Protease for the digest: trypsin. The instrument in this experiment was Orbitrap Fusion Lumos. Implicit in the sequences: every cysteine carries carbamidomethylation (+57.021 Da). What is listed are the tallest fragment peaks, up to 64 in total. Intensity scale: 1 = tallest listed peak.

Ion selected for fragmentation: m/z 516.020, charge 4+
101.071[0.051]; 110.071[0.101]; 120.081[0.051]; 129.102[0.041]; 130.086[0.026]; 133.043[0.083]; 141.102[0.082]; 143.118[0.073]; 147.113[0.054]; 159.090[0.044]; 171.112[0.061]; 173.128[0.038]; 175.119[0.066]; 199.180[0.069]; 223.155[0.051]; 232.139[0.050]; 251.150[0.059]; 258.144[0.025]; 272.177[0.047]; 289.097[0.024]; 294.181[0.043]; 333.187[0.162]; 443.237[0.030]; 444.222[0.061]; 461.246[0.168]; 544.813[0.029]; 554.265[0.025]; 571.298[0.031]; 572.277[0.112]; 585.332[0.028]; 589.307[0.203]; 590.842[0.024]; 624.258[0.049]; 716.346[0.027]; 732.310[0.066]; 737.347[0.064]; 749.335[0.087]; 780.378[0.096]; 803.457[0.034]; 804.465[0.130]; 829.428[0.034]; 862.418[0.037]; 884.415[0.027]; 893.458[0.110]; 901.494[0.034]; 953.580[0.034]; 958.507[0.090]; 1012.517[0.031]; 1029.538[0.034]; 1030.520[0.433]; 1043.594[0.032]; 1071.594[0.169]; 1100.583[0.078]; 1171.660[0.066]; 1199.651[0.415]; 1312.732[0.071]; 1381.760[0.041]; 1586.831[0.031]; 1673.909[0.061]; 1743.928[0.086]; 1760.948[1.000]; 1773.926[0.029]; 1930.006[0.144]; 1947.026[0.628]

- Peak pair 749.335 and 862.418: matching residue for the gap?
  The separation is 113.083, consistent with leucine or isoleucine (L/I) at residue mass 113.084.

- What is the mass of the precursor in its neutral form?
  Computed: 2060.051 Da. Method: (m/z − 1.00728) × 4.

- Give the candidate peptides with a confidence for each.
  VASLLEHHALQLCQQTGR - 99%

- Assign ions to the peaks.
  {"175.119": "y1", "232.139": "y2", "333.187": "y3", "461.246": "y4", "589.307": "y5", "749.335": "y6", "862.418": "y7", "171.112": "b2", "258.144": "b3", "958.507": "b9", "1071.594": "b10", "1199.651": "b11", "1312.732": "b12", "443.237": "y4-H2O", "444.222": "y4-NH3", "571.298": "y5-H2O", "572.277": "y5-NH3", "732.310": "y6-NH3", "716.346": "y12-NH3++", "780.378": "y13-H2O++", "893.458": "y15-H2O++", "143.118": "a2", "1043.594": "a10", "1171.660": "a11", "101.071": "immonium Q", "110.071": "immonium H", "133.043": "immonium C(cam)"}

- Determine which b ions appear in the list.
  b2, b3, b9, b10, b11 and b12.